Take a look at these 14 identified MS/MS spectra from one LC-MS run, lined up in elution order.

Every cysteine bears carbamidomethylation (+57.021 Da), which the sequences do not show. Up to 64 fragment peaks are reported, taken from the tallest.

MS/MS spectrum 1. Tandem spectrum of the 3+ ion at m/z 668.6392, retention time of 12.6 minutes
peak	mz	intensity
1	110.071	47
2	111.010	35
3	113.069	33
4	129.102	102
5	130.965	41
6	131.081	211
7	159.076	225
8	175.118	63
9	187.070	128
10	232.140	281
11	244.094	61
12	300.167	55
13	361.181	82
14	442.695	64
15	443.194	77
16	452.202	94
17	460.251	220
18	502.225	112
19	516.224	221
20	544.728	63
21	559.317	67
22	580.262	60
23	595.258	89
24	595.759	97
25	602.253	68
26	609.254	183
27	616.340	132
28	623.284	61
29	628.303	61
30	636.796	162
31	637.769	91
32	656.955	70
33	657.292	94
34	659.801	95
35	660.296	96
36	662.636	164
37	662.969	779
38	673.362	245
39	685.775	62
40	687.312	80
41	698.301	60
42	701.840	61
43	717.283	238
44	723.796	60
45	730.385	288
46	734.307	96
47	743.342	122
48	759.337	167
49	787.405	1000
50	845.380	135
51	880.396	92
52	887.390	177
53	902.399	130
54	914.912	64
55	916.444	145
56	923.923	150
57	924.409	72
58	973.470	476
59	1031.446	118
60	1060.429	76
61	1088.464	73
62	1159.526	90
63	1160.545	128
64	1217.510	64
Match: SAGDRDDKGEGEGGGGVVEGR
Probability: 99%
Modifications: none | Elemental formula: C77H126N28O35 | Calculated monoisotopic mass: 2002.8940 Da | Share of listed intensity explained: 73% | Neutral mass: 2002.896 Da | Stretches of unproven order: S1-A2, G3-R5
Fragment ions:
y1 175.118
y2 232.140
y3 361.181
y4 460.251
y5 559.317
y6 616.340
y7 673.362
y8 730.385
y9 787.405
y10 916.444
y11 973.470
y13 1159.526
y13++ 580.262
y15++ 701.840
y16++ 759.337
b2 159.076
b6 602.253
b7 717.283
b8 845.380
b9 902.399
b10 1031.446
b10++ 516.224
b11 1088.464
b11++ 544.728
b12 1217.510
b12++ 609.254
b13++ 637.769
y6-NH3++ 300.167
y19-NH3++ 914.912
b9-H2O++ 442.695
b9-NH3++ 443.194
b15-H2O++ 685.775
a2 131.081
prec-H2O+++ 662.636
prec-NH3+++ 662.969
internal GE 187.070
internal AGD 244.094

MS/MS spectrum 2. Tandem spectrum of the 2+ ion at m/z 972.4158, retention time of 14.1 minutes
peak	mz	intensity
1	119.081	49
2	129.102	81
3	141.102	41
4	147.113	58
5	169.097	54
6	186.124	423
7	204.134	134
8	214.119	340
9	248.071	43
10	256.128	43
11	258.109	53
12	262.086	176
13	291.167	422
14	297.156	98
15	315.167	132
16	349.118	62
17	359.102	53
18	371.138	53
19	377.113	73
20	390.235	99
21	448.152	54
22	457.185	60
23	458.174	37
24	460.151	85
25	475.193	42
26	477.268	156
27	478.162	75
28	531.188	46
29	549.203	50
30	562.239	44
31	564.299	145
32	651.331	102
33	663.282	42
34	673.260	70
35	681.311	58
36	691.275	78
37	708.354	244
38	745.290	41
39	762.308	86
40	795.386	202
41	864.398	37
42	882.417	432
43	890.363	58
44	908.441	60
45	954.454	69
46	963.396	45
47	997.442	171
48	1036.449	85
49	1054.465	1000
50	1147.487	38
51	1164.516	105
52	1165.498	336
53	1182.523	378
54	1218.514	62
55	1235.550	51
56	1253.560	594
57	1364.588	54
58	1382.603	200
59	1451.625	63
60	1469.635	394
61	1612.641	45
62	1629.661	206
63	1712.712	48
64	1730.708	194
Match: NVTCSEAQGDSSGSSSVSGK
Probability: 99%
Modifications: only the fixed ones | Elemental formula: C73H122N24O36S | Calculated monoisotopic mass: 1942.8174 Da | Share of listed intensity explained: 90% | Neutral mass: 1942.817 Da | Stretches of unproven order: N1-V2
Fragment ions:
y1 147.113
y2 204.134
y3 291.167
y4 390.235
y5 477.268
y6 564.299
y7 651.331
y8 708.354
y9 795.386
y10 882.417
y11 997.442
y12 1054.465
y13 1182.523
y14 1253.560
y15 1382.603
y16 1469.635
y17 1629.661
y18 1730.708
b2 214.119
b3 315.167
b4 475.193
b6 691.275
b7 762.308
b8 890.363
y1-H2O 129.102
y10-H2O 864.398
y12-H2O 1036.449
y13-H2O 1164.516
y13-NH3 1165.498
y14-H2O 1235.550
y15-H2O 1364.588
y16-H2O 1451.625
y17-NH3 1612.641
y18-H2O 1712.712
b3-H2O 297.156
b4-H2O 457.185
b4-NH3 458.174
b6-H2O 673.260
b7-NH3 745.290
a2 186.124
a6 663.282
internal CS 248.071
internal TC 262.086
internal TCS 349.118
internal CSE-H2O 359.102
internal CSE 377.113
internal CSEA 448.152
internal TCSE 478.162

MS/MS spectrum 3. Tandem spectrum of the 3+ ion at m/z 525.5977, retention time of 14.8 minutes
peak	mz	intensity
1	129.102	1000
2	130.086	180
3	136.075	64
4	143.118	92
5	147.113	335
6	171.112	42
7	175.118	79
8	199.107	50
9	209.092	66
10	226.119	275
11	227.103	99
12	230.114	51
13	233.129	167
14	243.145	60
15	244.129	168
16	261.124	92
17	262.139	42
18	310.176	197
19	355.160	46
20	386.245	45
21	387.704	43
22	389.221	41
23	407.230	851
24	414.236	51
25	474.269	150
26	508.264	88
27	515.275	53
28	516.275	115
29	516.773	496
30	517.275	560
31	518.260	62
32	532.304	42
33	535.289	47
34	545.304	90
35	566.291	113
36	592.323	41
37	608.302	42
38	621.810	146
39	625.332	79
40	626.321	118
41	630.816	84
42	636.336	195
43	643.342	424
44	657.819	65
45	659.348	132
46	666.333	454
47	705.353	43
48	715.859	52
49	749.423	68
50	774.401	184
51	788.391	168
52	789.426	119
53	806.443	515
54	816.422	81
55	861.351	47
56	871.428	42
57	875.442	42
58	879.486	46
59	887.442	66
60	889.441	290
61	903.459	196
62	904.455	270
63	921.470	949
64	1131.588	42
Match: GSVAENKTENAGIER
Probability: 99%
Modifications: none | Elemental formula: C63H107N21O26 | Calculated monoisotopic mass: 1573.7696 Da | Share of listed intensity explained: 21% | Neutral mass: 1573.771 Da | Stretches of unproven order: G1-S2, N6-K7, G12-E14
Fragment ions:
y1 175.118
y4 474.269
y5 545.304
y6 659.348
y7 788.391
y8 889.441
y10 1131.588
y10++ 566.291
y11++ 630.816
y12++ 666.333
y13++ 715.859
b3 244.129
y8-H2O 871.428
y11-H2O++ 621.810
y12-NH3++ 657.819
b3-H2O 226.119

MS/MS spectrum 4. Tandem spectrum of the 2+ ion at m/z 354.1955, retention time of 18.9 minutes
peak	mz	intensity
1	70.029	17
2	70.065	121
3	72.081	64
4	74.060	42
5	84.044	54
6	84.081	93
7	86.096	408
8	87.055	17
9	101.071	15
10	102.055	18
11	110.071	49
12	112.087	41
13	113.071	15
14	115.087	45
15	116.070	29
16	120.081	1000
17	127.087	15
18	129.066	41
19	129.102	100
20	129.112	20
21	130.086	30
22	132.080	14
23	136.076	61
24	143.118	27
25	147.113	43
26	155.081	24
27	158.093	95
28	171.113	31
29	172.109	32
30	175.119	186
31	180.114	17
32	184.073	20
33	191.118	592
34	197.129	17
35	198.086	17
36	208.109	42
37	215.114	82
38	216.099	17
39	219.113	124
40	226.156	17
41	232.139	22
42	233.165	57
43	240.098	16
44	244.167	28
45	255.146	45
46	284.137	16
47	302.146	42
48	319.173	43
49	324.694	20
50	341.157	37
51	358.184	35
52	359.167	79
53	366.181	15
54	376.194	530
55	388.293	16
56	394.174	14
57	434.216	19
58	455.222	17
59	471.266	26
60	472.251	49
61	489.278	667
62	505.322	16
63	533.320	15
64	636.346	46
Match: AFLGSGR
Probability: 99%
Modifications: none | Elemental formula: C31H50N10O9 | Calculated monoisotopic mass: 706.3762 Da | Share of listed intensity explained: 75% | Neutral mass: 706.376 Da | Stretches of unproven order: none
Fragment ions:
y1 175.119
y2 232.139
y3 319.173
y4 376.194
y5 489.278
y6 636.346
b2 219.113
y1-NH3 158.093
y2-NH3 215.114
y3-NH3 302.146
y4-H2O 358.184
y4-NH3 359.167
y5-H2O 471.266
y5-NH3 472.251
a2 191.118
internal LG-CO 143.118
internal LG 171.113
Imm-L/I 86.096
Imm-R-NH3 112.087
Imm-F 120.081
Imm-R 129.112

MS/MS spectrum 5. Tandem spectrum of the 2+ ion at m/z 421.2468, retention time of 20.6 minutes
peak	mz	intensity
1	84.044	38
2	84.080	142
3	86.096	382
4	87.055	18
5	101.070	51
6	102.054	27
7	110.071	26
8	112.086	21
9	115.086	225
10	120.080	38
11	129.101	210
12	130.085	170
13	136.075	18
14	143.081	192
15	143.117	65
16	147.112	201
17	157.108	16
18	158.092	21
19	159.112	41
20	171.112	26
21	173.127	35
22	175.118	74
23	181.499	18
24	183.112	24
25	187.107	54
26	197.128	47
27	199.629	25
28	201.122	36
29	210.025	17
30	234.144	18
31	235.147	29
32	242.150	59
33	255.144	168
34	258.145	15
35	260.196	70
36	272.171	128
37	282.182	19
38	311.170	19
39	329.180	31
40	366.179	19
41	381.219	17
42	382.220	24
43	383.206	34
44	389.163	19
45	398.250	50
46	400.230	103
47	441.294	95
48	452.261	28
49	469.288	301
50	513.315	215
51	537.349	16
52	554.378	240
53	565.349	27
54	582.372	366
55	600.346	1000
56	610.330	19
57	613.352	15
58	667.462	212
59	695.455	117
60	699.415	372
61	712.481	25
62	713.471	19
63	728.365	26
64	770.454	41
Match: AAVSLQPR
Probability: 99%
Modifications: none | Elemental formula: C36H64N12O11 | Calculated monoisotopic mass: 840.4818 Da | Share of listed intensity explained: 56% | Neutral mass: 840.479 Da | Stretches of unproven order: none
Fragment ions:
y1 175.118
y2 272.171
y3 400.230
y4 513.315
y5 600.346
y6 699.415
y7 770.454
b2 143.081
b3 242.150
b4 329.180
y1-H2O 157.108
y1-NH3 158.092
y2-NH3 255.144
y3-H2O 382.220
y3-NH3 383.206
b4-H2O 311.170
a2 115.086
internal AV-CO 143.117
internal VS-CO 159.112
internal AV 171.112
internal SL-CO 173.127
internal SL-H2O 183.112
internal VS 187.107
internal SL 201.122
internal AVS 258.145
Imm-Q-NH3 84.044
Imm-L/I 86.096
Imm-Q 101.070
Imm-R-NH3 112.086

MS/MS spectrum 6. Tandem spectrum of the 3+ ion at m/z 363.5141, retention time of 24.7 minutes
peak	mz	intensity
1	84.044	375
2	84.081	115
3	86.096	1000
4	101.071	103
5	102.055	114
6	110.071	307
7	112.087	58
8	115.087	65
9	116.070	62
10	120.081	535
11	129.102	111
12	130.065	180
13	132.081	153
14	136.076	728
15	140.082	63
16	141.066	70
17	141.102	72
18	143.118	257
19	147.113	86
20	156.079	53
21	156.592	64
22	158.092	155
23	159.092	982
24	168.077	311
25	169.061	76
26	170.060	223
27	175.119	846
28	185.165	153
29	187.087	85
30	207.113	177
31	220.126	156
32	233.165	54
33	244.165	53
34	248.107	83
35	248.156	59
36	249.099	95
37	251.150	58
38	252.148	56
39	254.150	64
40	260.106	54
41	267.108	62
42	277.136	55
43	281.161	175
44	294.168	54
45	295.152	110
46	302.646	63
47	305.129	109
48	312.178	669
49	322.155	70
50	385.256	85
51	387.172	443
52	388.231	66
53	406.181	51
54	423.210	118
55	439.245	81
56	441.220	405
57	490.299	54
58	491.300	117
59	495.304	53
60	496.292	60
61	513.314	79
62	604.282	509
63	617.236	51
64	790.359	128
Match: QGIWYEHR
Probability: 99%
Modifications: none | Elemental formula: C50H69N15O13 | Calculated monoisotopic mass: 1087.5199 Da | Share of listed intensity explained: 66% | Neutral mass: 1087.520 Da | Stretches of unproven order: Q1-I3
Fragment ions:
y1 175.119
y2 312.178
y2++ 156.592
y3 441.220
y4 604.282
y4++ 302.646
y5 790.359
y2-H2O 294.168
y2-NH3 295.152
y3-H2O 423.210
y5-NH3++ 387.172
b2-H2O 168.077
b2-NH3 169.061
b3-H2O 281.161
a1 101.071
a2 158.092
internal EH-H2O 249.099
internal EH 267.108
Imm-E-H2O 84.044
Imm-L/I 86.096
Imm-E 102.055
Imm-H 110.071
Imm-R-NH3 112.087
Imm-Y 136.076
Imm-W 159.092

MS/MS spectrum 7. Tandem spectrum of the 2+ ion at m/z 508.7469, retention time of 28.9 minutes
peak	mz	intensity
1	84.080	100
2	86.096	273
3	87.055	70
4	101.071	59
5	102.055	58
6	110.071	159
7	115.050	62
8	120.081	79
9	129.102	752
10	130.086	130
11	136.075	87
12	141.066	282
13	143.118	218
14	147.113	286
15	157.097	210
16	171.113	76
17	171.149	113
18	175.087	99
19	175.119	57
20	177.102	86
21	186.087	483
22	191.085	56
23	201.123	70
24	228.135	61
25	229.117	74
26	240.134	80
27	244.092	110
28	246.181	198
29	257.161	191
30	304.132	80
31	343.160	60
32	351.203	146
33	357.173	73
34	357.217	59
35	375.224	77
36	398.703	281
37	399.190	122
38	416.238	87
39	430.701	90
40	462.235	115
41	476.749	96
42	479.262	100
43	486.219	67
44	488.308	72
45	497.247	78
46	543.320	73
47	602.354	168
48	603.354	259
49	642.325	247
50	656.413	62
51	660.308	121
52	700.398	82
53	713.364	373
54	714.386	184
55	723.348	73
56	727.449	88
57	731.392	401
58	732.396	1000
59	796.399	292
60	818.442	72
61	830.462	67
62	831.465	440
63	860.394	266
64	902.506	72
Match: GVM[+15.9949]AYQGFK
Probability: 99%
Modifications: oxidation on M3 | Elemental formula: C46H69N11O13S | Calculated monoisotopic mass: 1015.4797 Da | Share of listed intensity explained: 37% | Neutral mass: 1015.479 Da | Stretches of unproven order: G1-V2, G7-F8
Fragment ions:
y1 147.113
y3 351.203
y4 479.262
y4++ 240.134
y5 642.325
y6 713.364
y7 860.394
y7++ 430.701
b2 157.097
b3 304.132
y1-NH3 130.086
y4-NH3 462.235
y7-CH4SO 796.399
y7-CH4SO++ 398.703
a2 129.102
prec-CH4SO++ 476.749
Imm-K-NH3 84.080
Imm-Q 101.071
Imm-F 120.081
Imm-Y 136.075
Another precursor seems to contribute: GGAVENLEVK (2+, m/z 508.28): b2 115.050, b3 186.087, y2 246.181, y3 375.224, y4 488.308, y5 602.354, y6 731.392, y7 830.462

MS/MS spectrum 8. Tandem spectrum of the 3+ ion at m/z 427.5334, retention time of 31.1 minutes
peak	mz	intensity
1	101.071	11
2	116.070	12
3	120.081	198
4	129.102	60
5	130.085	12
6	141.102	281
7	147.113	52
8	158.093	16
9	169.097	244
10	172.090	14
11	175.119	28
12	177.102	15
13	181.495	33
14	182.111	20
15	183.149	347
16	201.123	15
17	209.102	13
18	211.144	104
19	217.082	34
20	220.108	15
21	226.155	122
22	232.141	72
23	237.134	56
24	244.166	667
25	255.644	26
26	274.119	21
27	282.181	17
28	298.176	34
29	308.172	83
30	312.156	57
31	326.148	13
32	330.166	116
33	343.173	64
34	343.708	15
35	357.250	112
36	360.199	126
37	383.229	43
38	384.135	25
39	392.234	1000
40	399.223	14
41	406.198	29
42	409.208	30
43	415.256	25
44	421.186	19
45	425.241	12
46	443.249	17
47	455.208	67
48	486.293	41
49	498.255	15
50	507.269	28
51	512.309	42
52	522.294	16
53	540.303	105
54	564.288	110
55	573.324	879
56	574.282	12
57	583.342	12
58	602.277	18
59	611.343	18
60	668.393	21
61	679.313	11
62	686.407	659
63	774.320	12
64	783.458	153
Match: VHAM[+15.9949]FDGFQGR
Probability: 90%
Modifications: oxidation on M4 | Elemental formula: C56H81N17O16S | Calculated monoisotopic mass: 1279.5768 Da | Share of listed intensity explained: 15% | Neutral mass: 1279.578 Da | Stretches of unproven order: V1-H2
Fragment ions:
y1 175.119
y2 232.141
y3 360.199
y4 507.269
y5 564.288
y6 679.313
b2 237.134
b3 308.172
b4 455.208
b5 602.277
b7 774.320
y1-NH3 158.093
y3-NH3 343.173
y3-NH3++ 172.090
a5 574.282
prec-CH4SO+++ 406.198
Imm-Q 101.071
Imm-F 120.081
Another precursor seems to contribute: APISELPK (2+, m/z 427.75): y1 147.113, b2 169.097, y2 244.166, b3 282.181, y3 357.250, y4 486.293, b5 498.255, y5 573.324, b6 611.343, y6 686.407, y7 783.458

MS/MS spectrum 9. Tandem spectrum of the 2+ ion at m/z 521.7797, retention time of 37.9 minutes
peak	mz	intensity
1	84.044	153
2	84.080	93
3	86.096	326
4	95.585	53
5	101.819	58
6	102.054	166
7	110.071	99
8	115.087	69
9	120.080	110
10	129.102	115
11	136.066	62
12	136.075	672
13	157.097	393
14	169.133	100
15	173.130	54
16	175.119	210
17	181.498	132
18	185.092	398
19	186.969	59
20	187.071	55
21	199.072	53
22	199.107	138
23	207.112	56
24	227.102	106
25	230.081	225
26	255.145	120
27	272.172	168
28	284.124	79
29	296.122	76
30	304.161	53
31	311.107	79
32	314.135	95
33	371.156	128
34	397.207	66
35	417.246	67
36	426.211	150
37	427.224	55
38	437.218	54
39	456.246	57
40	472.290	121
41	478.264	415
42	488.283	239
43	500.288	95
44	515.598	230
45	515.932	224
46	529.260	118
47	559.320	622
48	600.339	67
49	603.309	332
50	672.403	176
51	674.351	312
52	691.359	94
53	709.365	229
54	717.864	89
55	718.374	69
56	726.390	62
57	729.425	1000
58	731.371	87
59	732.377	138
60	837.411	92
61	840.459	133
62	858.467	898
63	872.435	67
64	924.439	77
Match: SPEGLSSIPR
Probability: 99%
Modifications: none | Elemental formula: C44H75N13O16 | Calculated monoisotopic mass: 1041.5455 Da | Share of listed intensity explained: 54% | Neutral mass: 1041.545 Da | Stretches of unproven order: S7-I8
Fragment ions:
y1 175.119
y2 272.172
y4 472.290
y5 559.320
y6 672.403
y7 729.425
y8 858.467
y9++ 478.264
b2 185.092
b3 314.135
b4 371.156
y2-NH3 255.145
y8-H2O 840.459
b3-H2O 296.122
a2 157.097
internal EG 187.071
internal PE-CO 199.107
internal PE 227.102
internal PEG 284.124
internal PEGL 397.207
Imm-E-H2O 84.044
Imm-L/I 86.096
Imm-E 102.054

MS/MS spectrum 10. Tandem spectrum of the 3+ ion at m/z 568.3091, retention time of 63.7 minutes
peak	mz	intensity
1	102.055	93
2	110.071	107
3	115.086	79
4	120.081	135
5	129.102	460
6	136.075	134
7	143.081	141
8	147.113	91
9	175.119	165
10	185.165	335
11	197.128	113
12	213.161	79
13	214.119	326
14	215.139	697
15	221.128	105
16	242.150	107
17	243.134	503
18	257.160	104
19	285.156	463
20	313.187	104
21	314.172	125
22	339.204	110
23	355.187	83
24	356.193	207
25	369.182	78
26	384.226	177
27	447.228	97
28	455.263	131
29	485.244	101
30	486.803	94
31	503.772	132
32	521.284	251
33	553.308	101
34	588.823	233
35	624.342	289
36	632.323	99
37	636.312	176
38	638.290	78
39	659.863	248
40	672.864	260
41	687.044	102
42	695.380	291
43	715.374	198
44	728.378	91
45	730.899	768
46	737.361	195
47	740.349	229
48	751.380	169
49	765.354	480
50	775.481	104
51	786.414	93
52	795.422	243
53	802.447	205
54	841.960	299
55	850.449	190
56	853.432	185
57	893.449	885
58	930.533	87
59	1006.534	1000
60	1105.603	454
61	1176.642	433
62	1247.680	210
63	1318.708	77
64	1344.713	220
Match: LEAAAAAVIKEDQAFR
Probability: 99%
Modifications: none | Elemental formula: C75H123N21O24 | Calculated monoisotopic mass: 1701.9050 Da | Share of listed intensity explained: 67% | Neutral mass: 1701.905 Da | Stretches of unproven order: Q13-F15
Fragment ions:
y1 175.119
y4 521.284
y5 636.312
y6 765.354
y7 893.449
y7++ 447.228
y8 1006.534
y8++ 503.772
y9 1105.603
y9++ 553.308
y10 1176.642
y10++ 588.823
y11 1247.680
y11++ 624.342
y12 1318.708
y12++ 659.863
y13++ 695.380
y14++ 730.899
y15++ 795.422
b2 243.134
b3 314.172
y15-H2O++ 786.414
a2 215.139
internal AA-CO 115.086
internal AA 143.081
internal VI-CO 185.165
internal VI 213.161
internal AAA 214.119
internal AAV 242.150
internal AAAA 285.156
internal AAAV 313.187
Imm-E 102.055
Imm-F 120.081

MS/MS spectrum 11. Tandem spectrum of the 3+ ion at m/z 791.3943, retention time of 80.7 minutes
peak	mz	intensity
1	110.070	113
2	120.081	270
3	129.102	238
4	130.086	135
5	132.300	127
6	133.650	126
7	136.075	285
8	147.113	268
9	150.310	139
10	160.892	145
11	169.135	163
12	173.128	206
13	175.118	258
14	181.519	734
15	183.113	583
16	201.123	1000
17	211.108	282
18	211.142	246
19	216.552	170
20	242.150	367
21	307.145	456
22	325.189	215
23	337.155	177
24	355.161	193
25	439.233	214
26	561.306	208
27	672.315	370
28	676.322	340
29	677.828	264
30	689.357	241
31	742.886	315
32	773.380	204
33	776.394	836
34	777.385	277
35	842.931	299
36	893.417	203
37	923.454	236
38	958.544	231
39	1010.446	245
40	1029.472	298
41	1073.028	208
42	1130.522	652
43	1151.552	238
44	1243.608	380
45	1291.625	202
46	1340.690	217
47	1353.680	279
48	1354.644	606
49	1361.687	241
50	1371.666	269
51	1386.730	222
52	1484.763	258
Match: EVGSSDLSLLQLTTQQHIDCK
Probability: 90%
Modifications: only the fixed ones | Elemental formula: C99H166N28O37S | Calculated monoisotopic mass: 2371.1689 Da | Share of listed intensity explained: 46% | Neutral mass: 2371.161 Da | Stretches of unproven order: E1-L7, S8-L9, T14-Q16, H17-D19
Fragment ions:
y1 147.113
y2 307.145
y5 672.315
y8 1029.472
y9 1130.522
y10 1243.608
y11 1371.666
y12 1484.763
y12++ 742.886
y14++ 842.931
y1-H2O 129.102
y1-NH3 130.086
y11-H2O 1353.680
y11-NH3 1354.644
y11-NH3++ 677.828
b2-H2O 211.108
b4-H2O 355.161
a2 201.123
internal LQ 242.150
Imm-H 110.070

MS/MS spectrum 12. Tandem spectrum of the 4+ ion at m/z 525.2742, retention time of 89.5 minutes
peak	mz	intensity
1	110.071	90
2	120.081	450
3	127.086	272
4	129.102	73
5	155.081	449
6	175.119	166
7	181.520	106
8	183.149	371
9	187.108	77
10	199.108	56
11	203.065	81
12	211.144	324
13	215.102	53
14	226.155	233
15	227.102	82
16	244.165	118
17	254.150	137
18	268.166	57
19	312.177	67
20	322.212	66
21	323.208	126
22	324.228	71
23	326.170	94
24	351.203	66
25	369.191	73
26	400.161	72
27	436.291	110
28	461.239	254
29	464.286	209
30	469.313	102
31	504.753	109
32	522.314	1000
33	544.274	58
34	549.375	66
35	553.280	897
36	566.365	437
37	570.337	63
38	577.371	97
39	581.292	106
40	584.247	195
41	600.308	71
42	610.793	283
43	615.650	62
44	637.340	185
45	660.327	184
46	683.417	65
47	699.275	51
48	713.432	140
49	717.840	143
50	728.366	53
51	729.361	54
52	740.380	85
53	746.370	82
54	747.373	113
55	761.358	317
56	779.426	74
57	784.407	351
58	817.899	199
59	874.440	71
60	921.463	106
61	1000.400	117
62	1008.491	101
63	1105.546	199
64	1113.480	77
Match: GPVPLLSDVDPSHFDPLHR
Probability: 98%
Modifications: none | Elemental formula: C95H144N26O28 | Calculated monoisotopic mass: 2097.0643 Da | Share of listed intensity explained: 80% | Neutral mass: 2097.068 Da | Stretches of unproven order: G1-P2, P16-L17
Fragment ions:
y1 175.119
y2 312.177
y4 522.314
y5 637.340
y6 784.407
y7 921.463
y7++ 461.239
y8 1008.491
y8++ 504.753
y9 1105.546
y9++ 553.280
y9+++ 369.191
y10++ 610.793
y11++ 660.327
y12++ 717.840
y13++ 761.358
y14++ 817.899
y15++ 874.440
y16+++ 615.650
b2 155.081
b3 254.150
b4 351.203
b5 464.286
b6 577.371
b8 779.426
y9-H2O++ 544.274
a2 127.086
a3 226.155
a4 323.208
a5 436.291
a6 549.375
internal PL-CO 183.149
internal DV-CO 187.108
internal SD 203.065
internal PL 211.144
internal DV 215.102
internal PLL 324.228
internal DPL 326.170
internal HFD 400.161
internal PSHFD 584.247
Imm-H 110.071
Imm-F 120.081

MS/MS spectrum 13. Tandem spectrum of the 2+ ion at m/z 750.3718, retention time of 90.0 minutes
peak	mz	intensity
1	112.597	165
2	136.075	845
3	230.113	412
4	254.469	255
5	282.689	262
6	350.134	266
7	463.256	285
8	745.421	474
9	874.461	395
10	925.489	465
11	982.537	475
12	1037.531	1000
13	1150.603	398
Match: DAYLYELESQLR
Probability: 90%
Modifications: none | Elemental formula: C67H102N16O23 | Calculated monoisotopic mass: 1498.7304 Da | Share of listed intensity explained: 59% | Neutral mass: 1498.729 Da | Stretches of unproven order: D1-Y3, L7-R12
Fragment ions:
y6 745.421
y7 874.461
y8 1037.531
y9 1150.603
b3 350.134
Imm-Y 136.075

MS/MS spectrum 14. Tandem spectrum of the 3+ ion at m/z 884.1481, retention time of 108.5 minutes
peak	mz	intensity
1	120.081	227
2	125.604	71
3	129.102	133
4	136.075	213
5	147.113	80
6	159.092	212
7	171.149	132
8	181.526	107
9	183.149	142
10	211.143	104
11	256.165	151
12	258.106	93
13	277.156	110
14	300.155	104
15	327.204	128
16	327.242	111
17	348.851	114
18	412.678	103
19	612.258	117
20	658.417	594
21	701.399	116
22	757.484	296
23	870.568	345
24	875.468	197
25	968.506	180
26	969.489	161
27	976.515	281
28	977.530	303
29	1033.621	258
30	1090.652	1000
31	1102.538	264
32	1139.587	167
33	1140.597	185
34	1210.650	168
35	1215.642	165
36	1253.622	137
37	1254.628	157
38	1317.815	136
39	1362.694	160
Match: VVGVAFQGFDNAQNIGYIVPTTVIK
Probability: 90%
Modifications: none | Elemental formula: C123H192N30O35 | Calculated monoisotopic mass: 2649.4166 Da | Share of listed intensity explained: 52% | Neutral mass: 2649.422 Da | Stretches of unproven order: V1-G3, V4-Q7, G8-I15, P20-I24
Fragment ions:
y1 147.113
y6 658.417
y7 757.484
y8 870.568
y9 1033.621
y10 1090.652
b3 256.165
b7 701.399
y1-H2O 129.102
y21-H2O++ 1139.587
a2 171.149
internal YI 277.156
internal PTT 300.155
internal VGVA 327.204
Imm-F 120.081
Imm-Y 136.075

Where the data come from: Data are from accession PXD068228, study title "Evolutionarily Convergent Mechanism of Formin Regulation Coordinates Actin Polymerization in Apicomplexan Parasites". Derived from Toxoplasma gondii ME49. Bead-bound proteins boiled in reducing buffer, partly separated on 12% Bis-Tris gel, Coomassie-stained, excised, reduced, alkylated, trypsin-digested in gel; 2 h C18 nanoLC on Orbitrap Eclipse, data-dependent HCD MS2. The sample: strain: ME49; extract: in-gel tryptic digest. Digestion enzyme: trypsin. For these measurements the instrument was Orbitrap Eclipse.